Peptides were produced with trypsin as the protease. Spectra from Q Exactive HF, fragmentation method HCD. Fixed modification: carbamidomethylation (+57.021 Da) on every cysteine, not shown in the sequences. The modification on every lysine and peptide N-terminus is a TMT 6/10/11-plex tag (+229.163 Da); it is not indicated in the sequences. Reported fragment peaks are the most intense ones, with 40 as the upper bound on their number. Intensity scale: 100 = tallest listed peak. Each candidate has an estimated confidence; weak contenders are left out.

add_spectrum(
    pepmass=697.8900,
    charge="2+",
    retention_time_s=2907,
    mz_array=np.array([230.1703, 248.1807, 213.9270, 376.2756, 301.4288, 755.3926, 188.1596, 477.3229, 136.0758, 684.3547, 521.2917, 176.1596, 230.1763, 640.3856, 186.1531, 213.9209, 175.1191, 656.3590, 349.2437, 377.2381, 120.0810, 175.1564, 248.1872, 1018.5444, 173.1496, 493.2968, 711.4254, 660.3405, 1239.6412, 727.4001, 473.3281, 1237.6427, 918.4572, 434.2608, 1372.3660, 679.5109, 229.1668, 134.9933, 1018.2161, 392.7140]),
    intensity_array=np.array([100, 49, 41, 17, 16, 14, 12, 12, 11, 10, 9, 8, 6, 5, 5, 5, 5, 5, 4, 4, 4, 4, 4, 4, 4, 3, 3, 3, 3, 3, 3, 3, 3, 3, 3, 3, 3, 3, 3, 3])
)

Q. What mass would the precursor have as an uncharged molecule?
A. 1393.765 Da, where the mass equals 2 times (m/z − 1.00728).

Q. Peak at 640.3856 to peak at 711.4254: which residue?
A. Here the gap is 71.0398, a match for alanine (A) with its residue mass of 71.0371.

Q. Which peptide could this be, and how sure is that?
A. FGSYAYTK
Match probability: 99%

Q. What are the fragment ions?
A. F immonium = 120.08, Y immonium = 136.08, intact tag = 230.17, a1 = 349.24, y1 = 376.28, b1 = 377.24, b2 = 434.26, y2 = 477.32, a3 = 493.30, b3 = 521.29, y3 = 640.39, a4 = 656.36, b4 = 684.35, y4 = 711.43, a5 = 727.40, b5 = 755.39, b6 = 918.46, y7 = 1018.54

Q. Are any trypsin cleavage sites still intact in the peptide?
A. None were missed.

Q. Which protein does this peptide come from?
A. Gamma-aminobutyric acid receptor subunit alpha-3 (Gabra3, P26049), residues 209 to 216.

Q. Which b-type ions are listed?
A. b1, b2, b3, b4, b5 and b6.